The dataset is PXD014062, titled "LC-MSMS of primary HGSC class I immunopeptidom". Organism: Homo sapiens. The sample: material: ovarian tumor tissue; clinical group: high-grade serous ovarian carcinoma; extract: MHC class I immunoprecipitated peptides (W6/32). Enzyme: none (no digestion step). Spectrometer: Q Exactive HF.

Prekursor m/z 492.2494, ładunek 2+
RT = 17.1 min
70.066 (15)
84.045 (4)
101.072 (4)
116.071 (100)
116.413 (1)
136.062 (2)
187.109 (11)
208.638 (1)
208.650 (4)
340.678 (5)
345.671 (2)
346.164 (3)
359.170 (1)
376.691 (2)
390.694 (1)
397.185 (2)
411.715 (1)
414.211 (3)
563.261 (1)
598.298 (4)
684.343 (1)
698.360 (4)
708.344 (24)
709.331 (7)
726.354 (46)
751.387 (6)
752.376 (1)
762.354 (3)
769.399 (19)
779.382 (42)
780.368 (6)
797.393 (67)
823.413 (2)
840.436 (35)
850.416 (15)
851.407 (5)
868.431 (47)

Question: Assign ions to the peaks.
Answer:
ion	m/z
y1	116.071
y2	187.109
b3	414.211
b5	598.298
b6	726.354
b7	797.393
b8	868.431
b3-NH3	397.185
b6-H2O	708.344
b6-NH3	709.331
b7-H2O	779.382
b7-NH3	780.368
b8-H2O	850.416
b8-NH3	851.407
a1	101.072
a6	698.360
a7	769.399
a8	840.436
imm P	70.066
imm E-H2O	84.045

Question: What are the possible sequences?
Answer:
#1 QERPSQAAP (confidence 0.99)

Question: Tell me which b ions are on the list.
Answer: b3, b5, b6, b7 and b8.

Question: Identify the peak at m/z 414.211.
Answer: What appears at m/z 414.211 is b3, namely the first 3 residues (QER), charge 1+.

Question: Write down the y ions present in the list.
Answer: y1 and y2.

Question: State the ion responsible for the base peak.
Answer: The ion observed at m/z 116.071 is y1. It represents the last residue (P), charge 1+.